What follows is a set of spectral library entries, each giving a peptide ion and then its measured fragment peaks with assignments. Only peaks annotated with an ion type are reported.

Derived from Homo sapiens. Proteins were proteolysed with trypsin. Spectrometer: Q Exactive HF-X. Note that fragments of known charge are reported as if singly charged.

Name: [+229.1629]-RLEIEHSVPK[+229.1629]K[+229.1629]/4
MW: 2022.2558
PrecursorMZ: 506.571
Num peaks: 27
102.055 17 imm. E
110.072 91 imm. H
193.640 6 b1 2+
225.099 10 int HS
230.171 90 cleaved tag
376.277 63 y1
455.320 10 int PK[+229.1629]
482.330 6 b2-NH3
600.405 26 a3
611.373 17 b3-NH3
628.400 43 b3
724.457 9 b4-NH3
830.589 100 y3
842.533 37 a5
853.502 7 b5-NH3
870.527 71 b5
929.658 23 y4
979.590 26 a6
990.558 10 b6-NH3
1007.586 45 b6
1016.690 48 y5
1076.608 40 b7-H2O
1094.620 39 b7
1153.750 29 y6
1165.693 12 a8
1175.677 6 b8-H2O
1193.687 12 b8
Confidence in the match: 0.99